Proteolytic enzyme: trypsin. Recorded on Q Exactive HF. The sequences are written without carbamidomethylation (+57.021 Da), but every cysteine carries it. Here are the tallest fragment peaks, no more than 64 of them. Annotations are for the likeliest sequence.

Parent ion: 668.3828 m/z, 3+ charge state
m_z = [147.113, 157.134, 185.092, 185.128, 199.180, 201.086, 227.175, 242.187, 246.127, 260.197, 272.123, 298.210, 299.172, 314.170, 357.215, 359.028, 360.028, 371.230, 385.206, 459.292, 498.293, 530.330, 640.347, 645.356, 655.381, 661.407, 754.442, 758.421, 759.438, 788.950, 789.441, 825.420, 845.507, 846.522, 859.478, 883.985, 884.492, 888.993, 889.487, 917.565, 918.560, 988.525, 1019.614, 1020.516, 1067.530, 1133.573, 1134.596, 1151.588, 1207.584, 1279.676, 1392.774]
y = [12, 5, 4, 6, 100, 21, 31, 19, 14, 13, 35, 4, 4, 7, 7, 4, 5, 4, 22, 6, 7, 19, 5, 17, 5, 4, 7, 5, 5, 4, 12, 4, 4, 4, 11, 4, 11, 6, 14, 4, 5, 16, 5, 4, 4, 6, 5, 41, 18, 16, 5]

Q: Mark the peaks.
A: 147.11 y1 | 260.20 y2 | 459.29 y4 | 530.33 y5 | 645.36 y6 | 859.48 y8 | 988.53 y9 | 1151.59 y10 | 1279.68 y11 | 640.35 y11++ | 1392.77 y12 | 788.95 y14++ | 888.99 y16++ | 227.18 b2 | 298.21 b3 | 498.29 b5 | 242.19 y2-H2O | 371.23 y3-NH3 | 1133.57 y10-H2O | 199.18 a2 | 157.13 internal IA-CO | 185.13 internal IA | 201.09 internal AE | 272.12 internal AEA | 314.17 internal IAE | 385.21 internal IAEA

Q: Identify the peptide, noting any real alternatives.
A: LIAEALLKYETLDAAQIK (99%)